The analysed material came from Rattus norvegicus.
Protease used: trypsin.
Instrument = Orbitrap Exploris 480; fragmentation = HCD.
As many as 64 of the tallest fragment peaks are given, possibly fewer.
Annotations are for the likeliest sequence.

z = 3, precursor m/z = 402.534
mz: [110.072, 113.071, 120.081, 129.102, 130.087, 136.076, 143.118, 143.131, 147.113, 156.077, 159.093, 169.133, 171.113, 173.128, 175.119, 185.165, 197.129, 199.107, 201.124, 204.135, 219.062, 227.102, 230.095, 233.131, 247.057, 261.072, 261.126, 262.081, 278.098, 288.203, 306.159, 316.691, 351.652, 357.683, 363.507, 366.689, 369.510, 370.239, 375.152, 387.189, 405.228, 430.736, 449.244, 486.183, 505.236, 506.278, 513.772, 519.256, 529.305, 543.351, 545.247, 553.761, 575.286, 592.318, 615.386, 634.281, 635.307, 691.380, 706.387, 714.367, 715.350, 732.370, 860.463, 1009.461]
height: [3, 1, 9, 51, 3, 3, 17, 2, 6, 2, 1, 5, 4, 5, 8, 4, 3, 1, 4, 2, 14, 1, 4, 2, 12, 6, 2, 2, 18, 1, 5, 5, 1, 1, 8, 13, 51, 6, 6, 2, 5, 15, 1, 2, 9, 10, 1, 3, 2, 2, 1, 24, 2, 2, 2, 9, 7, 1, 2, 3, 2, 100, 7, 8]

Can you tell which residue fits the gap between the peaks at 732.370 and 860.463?
Peak-to-peak difference 128.093; matches lysine (K), residue mass 128.095.

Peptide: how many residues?
10 residues long.

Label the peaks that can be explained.
175.119 -> y1 +R | 306.159 -> y2 +M | 405.228 -> y3 +V | 506.278 -> y4 +T | 732.370 -> y6 +PE | 366.689 -> y6(2+) | 860.463 -> y7 +K | 430.736 -> y7(2+) | 1009.461 -> y8 +C(+45.99) | 505.236 -> y8(2+) | 553.761 -> y9(2+) +P | 369.510 -> y9(3+) | 197.129 -> b2 +VP | 714.367 -> y6-18 | 715.350 -> y6-17 | 357.683 -> y6-18(2+) | 545.247 -> y9-17(2+) | 169.133 -> a2 | 173.128 -> internal TV-28 | 199.107 -> internal PE-28 | 201.124 -> internal TV | 219.062 -> internal PC(+45.99)-28 | 227.102 -> internal PE | 247.057 -> internal PC(+45.99) | 278.098 -> internal C(+45.99)K | 375.152 -> internal PC(+45.99)K

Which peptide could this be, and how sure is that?
VPC(+45.99)KPETVMR 99%